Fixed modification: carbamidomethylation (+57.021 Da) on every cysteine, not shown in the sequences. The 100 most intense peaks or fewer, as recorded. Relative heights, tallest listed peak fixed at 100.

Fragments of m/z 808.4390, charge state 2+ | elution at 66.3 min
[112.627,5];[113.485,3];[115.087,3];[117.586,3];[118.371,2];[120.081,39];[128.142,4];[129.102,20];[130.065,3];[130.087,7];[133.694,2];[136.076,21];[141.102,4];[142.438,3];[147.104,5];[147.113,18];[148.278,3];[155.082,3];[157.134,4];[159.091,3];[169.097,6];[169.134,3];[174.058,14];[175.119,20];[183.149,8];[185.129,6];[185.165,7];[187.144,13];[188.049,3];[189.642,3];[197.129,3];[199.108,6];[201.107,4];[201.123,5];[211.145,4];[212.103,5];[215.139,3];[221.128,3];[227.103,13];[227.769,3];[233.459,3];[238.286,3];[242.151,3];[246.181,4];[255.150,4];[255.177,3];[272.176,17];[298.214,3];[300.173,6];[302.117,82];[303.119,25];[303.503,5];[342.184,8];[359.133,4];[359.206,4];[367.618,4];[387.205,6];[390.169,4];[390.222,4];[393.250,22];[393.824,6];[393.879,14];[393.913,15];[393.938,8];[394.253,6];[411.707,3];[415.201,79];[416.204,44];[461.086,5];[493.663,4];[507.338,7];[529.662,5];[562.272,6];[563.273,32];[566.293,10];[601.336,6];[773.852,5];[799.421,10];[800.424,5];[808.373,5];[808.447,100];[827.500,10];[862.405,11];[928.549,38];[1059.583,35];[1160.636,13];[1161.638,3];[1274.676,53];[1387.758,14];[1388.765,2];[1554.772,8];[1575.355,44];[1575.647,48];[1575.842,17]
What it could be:
1. MPLNTMTLIIESPR, 90%
Molecular formula: C70H122N18O21S2; Calculated monoisotopic mass: 1614.8473 Da; Mass error: +10.0 ppm; Bonds covered: 10 of 13; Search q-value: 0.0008; Protein match: Putative flotillin-1 (A0A3Q0KCQ0); Taxon: Schistosoma mansoni; Order taken from the database: M1-P2, I10-E11
Interpreted peaks:
y1: 175.119
y2: 272.176
y3: 359.206
y5: 601.336
y7: 827.500
y8: 928.549
y9: 1059.583
y10: 1160.636
y11: 1274.676
y12: 1387.758
b3: 342.184
y2-NH3: 255.150
a2: 201.107
p-H2O^2: 799.421
y10 iso1: 1161.638
y12 iso1: 1388.765

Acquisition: The sample was obtained from Schistosoma mansoni. Sample details: material: esophageal fragment; time: adult, 45 days after mouse infection. The peptides come from proteins digested with trypsin.